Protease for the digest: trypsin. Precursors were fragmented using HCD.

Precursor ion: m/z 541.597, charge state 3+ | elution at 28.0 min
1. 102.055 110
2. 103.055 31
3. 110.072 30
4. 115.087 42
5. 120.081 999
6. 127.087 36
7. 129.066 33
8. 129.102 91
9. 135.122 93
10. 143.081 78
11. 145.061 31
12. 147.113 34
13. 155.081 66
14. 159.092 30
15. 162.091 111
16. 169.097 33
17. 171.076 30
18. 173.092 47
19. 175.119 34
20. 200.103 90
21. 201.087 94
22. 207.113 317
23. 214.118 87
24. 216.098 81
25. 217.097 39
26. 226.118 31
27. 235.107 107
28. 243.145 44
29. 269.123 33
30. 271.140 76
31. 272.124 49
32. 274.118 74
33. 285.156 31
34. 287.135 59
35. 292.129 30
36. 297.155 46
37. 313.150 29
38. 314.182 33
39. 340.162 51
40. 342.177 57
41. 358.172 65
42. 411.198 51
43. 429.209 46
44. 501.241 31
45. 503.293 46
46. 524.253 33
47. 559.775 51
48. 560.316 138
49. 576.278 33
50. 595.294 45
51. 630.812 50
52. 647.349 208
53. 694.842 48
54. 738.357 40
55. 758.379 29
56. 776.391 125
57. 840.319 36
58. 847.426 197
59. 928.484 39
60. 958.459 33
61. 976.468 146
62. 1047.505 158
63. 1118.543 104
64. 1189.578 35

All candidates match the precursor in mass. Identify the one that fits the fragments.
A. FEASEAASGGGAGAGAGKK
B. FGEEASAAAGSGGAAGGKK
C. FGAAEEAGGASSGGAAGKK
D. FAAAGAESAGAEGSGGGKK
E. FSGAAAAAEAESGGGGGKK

E
Tally of matched b and y ions: 2 for A, 2 for B, 2 for C, 3 for D and 19 for E.

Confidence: confident
Assignments: imm F (120.081), a2 (207.113), y8 (647.349), y10 (847.426), y12 (1047.505), y11 (976.468), y7 (560.316), y9 (776.391), imm E (102.055), b2 (235.107), y13 (1118.543), internal AE (201.087), y1-H2O (129.102), internal GAA (200.103), internal AAA (214.118), internal SGA (216.098), internal AA (143.081), internal GAAA (271.140), b3-H2O (274.118), internal SGAA (287.135), y13²⁺ (559.775), y15²⁺ (630.812), internal AAE (272.124), y17²⁺ (694.842), internal AE-CO (173.092), y6 (503.293), y14²⁺ (595.294), internal GGK (243.145), internal AA-CO (115.087), y18²⁺ (738.357), b2-H2O (217.097), y14 (1189.578), y1 (147.113), y11-H2O (958.459), y12²⁺ (524.253), internal GA (129.066), b7 (576.278), internal SG (145.061), internal AAAA (285.156), b3 (292.129), y9-H2O (758.379)